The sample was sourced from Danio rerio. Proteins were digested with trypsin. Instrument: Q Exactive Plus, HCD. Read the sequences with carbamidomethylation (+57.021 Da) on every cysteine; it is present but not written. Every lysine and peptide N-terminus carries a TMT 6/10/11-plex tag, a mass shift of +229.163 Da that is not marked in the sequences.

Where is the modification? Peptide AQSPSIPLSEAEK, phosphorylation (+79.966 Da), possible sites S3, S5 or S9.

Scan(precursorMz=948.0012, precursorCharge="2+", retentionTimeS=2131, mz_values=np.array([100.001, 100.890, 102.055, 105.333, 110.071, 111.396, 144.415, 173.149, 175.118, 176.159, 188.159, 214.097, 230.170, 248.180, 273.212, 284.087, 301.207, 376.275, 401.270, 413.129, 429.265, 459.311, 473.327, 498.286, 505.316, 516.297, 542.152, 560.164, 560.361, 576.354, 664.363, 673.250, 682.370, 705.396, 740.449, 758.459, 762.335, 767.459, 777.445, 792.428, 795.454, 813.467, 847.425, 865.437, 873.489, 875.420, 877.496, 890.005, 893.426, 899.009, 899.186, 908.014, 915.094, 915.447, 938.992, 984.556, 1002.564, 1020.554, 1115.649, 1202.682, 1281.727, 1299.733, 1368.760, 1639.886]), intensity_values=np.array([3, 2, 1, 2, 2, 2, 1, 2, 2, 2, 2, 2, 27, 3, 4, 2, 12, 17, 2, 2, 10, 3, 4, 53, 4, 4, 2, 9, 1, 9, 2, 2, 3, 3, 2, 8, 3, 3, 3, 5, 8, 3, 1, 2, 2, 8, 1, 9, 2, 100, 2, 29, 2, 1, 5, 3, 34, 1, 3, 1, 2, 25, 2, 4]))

A modification at S3 accounts for y9 at 1202.682 and y10 at 1299.733, whereas one at S5 does not. y5 at 792.428, y7 at 1002.564 and y10 at 1299.733 will fit S3 but will not fit S9. The location is S3: AQS(+79.97)PSIPLSEAEK.

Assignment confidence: 0.99
Explained peaks: 102.055 imm E, 230.170 whole tag, 273.212 a1, 301.207 b1, 376.275 y1, 401.270 a2, 429.265 b2, 498.286 b3-H3PO4, 505.316 y2, 576.354 y3, 682.370 b5-H3PO4, 705.396 y4, 762.335 b5-H2O, 792.428 y5, 795.454 b6-H3PO4, 865.437 a6, 875.420 b6-H2O, 893.426 b6, 899.009 precursor-H3PO4++, 938.992 precursor-H2O++, 984.556 y7-H2O, 1002.564 y7, 1115.649 y8, 1202.682 y9, 1281.727 y10-H2O, 1299.733 y10, 1368.760 y11-H3PO4